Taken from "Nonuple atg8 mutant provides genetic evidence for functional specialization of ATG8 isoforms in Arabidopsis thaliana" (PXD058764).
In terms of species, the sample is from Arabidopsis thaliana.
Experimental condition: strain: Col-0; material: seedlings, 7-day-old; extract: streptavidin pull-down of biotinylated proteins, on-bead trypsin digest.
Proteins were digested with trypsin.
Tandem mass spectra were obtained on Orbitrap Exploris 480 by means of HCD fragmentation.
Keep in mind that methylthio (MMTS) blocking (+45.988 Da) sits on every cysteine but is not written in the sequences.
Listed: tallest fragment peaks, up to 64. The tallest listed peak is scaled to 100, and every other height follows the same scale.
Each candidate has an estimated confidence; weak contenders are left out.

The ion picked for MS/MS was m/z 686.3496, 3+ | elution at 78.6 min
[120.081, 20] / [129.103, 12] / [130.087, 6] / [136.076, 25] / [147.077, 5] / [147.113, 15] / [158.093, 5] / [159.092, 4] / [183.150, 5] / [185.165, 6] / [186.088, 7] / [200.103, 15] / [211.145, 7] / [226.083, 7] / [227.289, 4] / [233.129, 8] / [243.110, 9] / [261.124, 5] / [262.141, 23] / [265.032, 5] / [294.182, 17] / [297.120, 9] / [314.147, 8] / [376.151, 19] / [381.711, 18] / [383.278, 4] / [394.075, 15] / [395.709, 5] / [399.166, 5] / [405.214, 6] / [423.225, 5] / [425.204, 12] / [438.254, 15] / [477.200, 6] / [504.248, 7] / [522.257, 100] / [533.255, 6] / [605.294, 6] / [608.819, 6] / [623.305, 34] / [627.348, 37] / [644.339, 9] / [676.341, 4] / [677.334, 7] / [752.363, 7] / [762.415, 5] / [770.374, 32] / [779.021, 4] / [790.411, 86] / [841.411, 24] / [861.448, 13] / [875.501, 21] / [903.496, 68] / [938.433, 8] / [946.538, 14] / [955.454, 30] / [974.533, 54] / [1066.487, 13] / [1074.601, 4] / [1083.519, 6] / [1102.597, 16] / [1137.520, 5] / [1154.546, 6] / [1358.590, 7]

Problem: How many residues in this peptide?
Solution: It contains 17 residues.

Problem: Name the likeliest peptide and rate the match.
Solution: LLREDYLAQNAFTPYDK
Certainty: 99%
Alternative assignments: n/a

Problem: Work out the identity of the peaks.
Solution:
F immonium: 120.081
y1-H2O: 129.103
y1-NH3: 130.087
Y immonium: 136.076
y1: 147.113
int NA-CO: 158.093
int NA: 186.088
int AQ: 200.103
int PY-CO: 233.129
int QN: 243.110
int PY: 261.124
y2: 262.141
int AQN: 314.147
int PYD: 376.151
b3: 383.278
b6 2+: 395.709
y3: 425.204
int TPYD: 477.200
y4-H2O: 504.248
y4: 522.257
y9-H2O 2+: 533.255
y5-H2O: 605.294
b10 2+: 608.819
y5: 623.305
b5: 627.348
b11 2+: 644.339
y6-H2O: 752.363
a6: 762.415
y6: 770.374
b6: 790.411
y7: 841.411
a7: 875.501
b7: 903.496
y8-NH3: 938.433
a8: 946.538
y8: 955.454
b8: 974.533
y9-NH3: 1066.487
a9: 1074.601
y9: 1083.519
b9: 1102.597
y10-NH3: 1137.520
y10: 1154.546

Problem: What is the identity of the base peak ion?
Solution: The peak at m/z 522.257 is y4: the last 4 residues (PYDK), charge 1+.

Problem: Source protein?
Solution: V-type proton ATPase catalytic subunit A (VHA-A, O23654), residues 517 to 533 (other genes whose proteins hold it: 1).